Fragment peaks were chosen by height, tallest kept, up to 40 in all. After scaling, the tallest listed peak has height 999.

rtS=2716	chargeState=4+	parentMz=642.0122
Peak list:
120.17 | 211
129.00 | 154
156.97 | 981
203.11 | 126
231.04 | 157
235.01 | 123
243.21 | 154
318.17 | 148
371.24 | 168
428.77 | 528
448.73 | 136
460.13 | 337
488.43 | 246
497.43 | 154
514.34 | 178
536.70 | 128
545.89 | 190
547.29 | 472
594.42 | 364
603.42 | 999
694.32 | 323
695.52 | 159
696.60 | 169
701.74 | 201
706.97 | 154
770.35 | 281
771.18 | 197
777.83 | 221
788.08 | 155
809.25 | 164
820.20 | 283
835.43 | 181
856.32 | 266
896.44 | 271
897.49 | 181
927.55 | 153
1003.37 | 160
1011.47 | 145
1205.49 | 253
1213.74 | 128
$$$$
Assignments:
mz,ion
460.13,y4+
547.29,y5+
694.32,y6+
809.25,y7+
896.44,y8+
448.73,y8++
1011.47,y9+
371.24,b7++
856.32,b8+
428.77,b8++
1003.37,b9+
545.89,b10++
1205.49,b11+
603.42,b11++
777.83,b14++
835.43,b15++
594.42,b11-H2O++
927.55,b17-H2O++
129.00,a1+ or y1-H2O+
120.17,immonium F
695.52,y6+ iso1
897.49,y8+ iso1
Rank 1: RHASSSDDFSDFSDDSDFSPSEK
Match probability: 0.99
Modifications: none | Precursor error: -0.6 ppm | Bonds covered: 11 of 22 | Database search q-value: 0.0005 | Protein: Zinc finger CCCH domain-containing protein 4 (Zc3h4, Q6ZPZ3) | Organism: Mus musculus | Neutral mass: 2564.020 Da

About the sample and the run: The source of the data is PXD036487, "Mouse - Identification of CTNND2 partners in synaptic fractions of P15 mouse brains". Source species: Mus musculus. The sample: strain: Swiss; material: brain synaptic membrane fraction; time: postnatal day 15. For digestion, trypsin was used. Recorded with HCD fragmentation (instrument: Orbitrap Fusion). Fragments were measured at unit resolution, so match them within 0.5 m/z.